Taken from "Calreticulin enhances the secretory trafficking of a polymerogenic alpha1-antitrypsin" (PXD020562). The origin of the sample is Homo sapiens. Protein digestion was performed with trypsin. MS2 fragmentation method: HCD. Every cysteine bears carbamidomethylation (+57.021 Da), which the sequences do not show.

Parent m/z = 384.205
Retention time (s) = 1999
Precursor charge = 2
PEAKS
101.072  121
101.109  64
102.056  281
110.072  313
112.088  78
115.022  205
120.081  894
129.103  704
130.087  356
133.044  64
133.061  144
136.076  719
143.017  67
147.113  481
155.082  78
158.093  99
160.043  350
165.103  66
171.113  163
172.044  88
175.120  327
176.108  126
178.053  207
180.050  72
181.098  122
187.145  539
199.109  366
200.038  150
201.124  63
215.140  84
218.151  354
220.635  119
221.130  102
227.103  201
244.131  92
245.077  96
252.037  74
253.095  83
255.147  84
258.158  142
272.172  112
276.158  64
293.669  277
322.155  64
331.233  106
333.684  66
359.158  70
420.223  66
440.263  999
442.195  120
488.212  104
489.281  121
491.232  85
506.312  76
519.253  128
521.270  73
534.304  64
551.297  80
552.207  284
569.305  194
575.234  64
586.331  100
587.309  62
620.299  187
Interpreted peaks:
| m/z | ion |
|---|---|
| 175.120 | y1+ |
| 272.172 | y2+ |
| 440.263 | y4+ |
| 220.635 | y4++ |
| 569.305 | y5+ |
| 333.684 | y6++ |
| 199.109 | b2+ |
| 158.093 | y1-NH3+ |
| 255.147 | y2-NH3+ |
| 551.297 | y5-H2O+ |
| 181.098 | b2-H2O+ |
| 171.113 | a2+ |
| 102.056 | immonium E |
| 112.088 | immonium R-NH3 |
Likeliest peptide: TPEPAPR - 99%
PTMs: none
Elemental formula: C33H54N10O11
Calculated monoisotopic mass: 766.3974 Da
Matched intensity: 25%
Backbone bonds with an ion: 5 of 6
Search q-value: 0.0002
Measured neutral mass: 766.395 Da
Residues whose order the peaks leave open: P4-A5